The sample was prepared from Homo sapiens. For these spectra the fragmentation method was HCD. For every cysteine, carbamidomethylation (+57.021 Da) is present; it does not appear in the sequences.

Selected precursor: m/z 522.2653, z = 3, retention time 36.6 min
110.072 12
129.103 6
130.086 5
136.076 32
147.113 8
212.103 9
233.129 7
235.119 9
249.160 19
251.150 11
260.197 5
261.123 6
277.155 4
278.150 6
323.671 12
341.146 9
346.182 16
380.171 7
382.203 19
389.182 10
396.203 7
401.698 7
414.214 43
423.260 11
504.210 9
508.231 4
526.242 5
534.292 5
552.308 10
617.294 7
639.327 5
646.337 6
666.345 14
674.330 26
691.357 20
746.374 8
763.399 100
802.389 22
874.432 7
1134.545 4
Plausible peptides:
1. YIHPYQPNEYLK | high, 99%
Elemental formula: C75H105N17O20
Precursor error: +1.2 ppm
Explained intensity: 87%
Source protein: Copine-4 (CPNE4, Q96A23)
Organism: Homo sapiens
Observed mass: 1563.774 Da
What each peak is:
147.113	y1 +K
260.197	y2 +L
423.260	y3 +Y
552.308	y4 +E
666.345	y5 +N
763.399	y6 +P
382.203	y6^2
277.155	b2 +YI
414.214	b3 +H
674.330	b5 +PY
802.389	b6 +Q
401.698	b6^2
129.103	y1-H2O
130.086	y1-NH3
534.292	y4-H2O
746.374	y6-NH3
874.432	y7-NH3
1134.545	y9-NH3
396.203	b3-H2O
249.160	a2
646.337	a5
212.103	int. PN
233.129	int. PY-CO
235.119	int. HP
251.150	int. IH
261.123	int. PY
341.146	int. PNE
389.182	int. PYQ
504.210	int. PNEY
526.242	int. HPYQ
617.294	int. PNEYL
110.072	Imm-H
136.076	Imm-Y